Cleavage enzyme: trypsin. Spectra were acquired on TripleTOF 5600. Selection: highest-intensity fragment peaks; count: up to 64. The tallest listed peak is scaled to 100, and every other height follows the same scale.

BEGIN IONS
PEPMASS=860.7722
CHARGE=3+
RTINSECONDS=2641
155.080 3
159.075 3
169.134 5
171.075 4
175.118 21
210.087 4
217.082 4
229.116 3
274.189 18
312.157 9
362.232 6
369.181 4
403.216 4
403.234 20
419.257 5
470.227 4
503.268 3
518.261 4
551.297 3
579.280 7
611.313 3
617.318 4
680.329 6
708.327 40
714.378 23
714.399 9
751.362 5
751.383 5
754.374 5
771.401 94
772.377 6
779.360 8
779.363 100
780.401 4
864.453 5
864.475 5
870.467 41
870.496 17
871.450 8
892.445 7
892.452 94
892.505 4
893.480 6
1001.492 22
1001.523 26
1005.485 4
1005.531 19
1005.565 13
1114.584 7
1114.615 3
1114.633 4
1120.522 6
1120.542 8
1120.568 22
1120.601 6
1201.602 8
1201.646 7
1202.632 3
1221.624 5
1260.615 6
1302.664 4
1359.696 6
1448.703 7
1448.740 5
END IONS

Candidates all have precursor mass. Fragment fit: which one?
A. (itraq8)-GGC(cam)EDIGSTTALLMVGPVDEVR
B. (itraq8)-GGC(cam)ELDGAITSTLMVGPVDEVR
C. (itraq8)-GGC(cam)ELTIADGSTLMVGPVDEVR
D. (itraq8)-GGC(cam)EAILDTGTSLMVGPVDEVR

The answer is D. b and y ions matched: 14 for A, 15 for B, 17 for C and 22 for D.

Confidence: firm, 99%
Ion assignments:
779.36 → b5
892.45 → b6
771.40 → y7
870.47 → y8
708.33 → b4
1001.52 → y9
714.38 → y6
1120.57 → b8
175.12 → y1
403.23 → y3
1005.53 → b7
274.19 → y2
312.16 → int PVD
579.28 → b3
1114.58 → y10
1201.65 → y11
1448.70 → b12-H2O
362.23 → b1
1359.70 → y13
1260.62 → b10-H2O
1221.62 → b9
754.37 → y7-NH3
864.45 → a6
419.26 → b2
518.26 → y4
217.08 → int DT
1302.66 → y12
617.32 → y5
155.08 → int GP
159.08 → int TG
229.12 → int LD
551.30 → a3